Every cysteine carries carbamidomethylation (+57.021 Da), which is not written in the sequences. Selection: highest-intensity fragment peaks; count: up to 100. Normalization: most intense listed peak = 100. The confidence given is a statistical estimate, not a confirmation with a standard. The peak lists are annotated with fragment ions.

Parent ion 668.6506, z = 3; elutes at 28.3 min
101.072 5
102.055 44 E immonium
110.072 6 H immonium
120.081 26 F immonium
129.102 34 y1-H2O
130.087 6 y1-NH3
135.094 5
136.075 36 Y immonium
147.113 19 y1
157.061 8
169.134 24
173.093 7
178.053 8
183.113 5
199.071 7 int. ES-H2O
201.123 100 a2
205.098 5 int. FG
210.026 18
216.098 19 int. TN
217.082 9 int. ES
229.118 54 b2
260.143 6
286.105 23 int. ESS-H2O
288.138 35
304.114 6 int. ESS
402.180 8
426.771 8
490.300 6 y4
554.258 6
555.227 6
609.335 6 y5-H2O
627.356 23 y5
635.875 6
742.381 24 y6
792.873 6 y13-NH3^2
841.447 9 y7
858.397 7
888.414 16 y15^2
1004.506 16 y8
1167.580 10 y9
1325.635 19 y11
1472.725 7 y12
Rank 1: VESSEFGTYYVDHTNKK (99%)
Calculated monoisotopic mass: 2002.9272 Da
Precursor error: +1.4 ppm
Bonds covered: 10 of 16
From protein: Protein salvador homolog 1 (SAV1, Q9H4B6)
Location: 243-259
Taxon: Homo sapiens
Precursor neutral mass: 2002.930 Da

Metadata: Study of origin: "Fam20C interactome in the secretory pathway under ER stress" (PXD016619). Species sampled: Homo sapiens. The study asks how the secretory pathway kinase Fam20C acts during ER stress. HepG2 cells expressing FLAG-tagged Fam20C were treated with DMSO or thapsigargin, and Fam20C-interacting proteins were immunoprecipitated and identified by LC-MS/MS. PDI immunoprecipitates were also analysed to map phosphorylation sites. Conditions of this sample: strain: HepG2; material: cells; genotype: FLAG-tagged Fam20C overexpression; extract: anti-FLAG immunoprecipitation, in-gel digest. enzyme=trypsin. Fragment spectra were generated by HCD and measured on Q Exactive.